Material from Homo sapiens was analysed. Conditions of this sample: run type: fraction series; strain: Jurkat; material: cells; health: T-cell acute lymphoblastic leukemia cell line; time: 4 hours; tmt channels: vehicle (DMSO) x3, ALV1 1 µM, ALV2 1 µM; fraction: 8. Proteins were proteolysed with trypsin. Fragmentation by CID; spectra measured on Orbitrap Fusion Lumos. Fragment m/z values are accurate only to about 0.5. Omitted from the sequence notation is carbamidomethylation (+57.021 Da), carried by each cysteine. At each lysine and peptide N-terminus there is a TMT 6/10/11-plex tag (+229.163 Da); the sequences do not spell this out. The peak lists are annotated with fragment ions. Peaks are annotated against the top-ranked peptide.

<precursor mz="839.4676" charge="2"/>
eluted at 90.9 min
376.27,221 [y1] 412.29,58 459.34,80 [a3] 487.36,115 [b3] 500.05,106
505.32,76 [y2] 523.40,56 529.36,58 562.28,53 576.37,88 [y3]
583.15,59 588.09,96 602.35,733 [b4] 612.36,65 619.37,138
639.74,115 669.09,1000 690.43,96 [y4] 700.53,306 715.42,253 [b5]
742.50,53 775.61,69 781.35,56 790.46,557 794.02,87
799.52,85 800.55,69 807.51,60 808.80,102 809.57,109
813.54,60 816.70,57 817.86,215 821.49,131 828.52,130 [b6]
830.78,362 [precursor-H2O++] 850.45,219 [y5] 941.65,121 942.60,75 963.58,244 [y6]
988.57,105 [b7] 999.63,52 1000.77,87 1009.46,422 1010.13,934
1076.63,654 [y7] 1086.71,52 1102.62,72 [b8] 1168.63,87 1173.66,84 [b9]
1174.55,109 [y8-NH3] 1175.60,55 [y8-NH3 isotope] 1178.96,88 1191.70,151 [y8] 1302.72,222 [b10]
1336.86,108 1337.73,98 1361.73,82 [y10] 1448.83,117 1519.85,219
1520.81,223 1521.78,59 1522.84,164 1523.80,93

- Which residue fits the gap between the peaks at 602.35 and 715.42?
  Difference 113.07, in line with leucine or isoleucine (L/I) (residue mass 113.08).

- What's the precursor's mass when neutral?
  Multiplying (m/z − 1.00728) by 2 gives a neutral mass of 1676.921 Da.

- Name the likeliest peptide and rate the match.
  #1 SGIDIICNAEK | high

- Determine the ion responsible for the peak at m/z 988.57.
  The ion b7 gives the peak at m/z 988.57; it corresponds to the first 7 residues (SGIDIIC), charge 1+.

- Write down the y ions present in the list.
  y1, y2, y3, y4, y5, y6, y7, y8 and y10.

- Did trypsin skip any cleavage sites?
  None were missed.

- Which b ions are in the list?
  b3, b4, b5, b6, b7, b8, b9 and b10.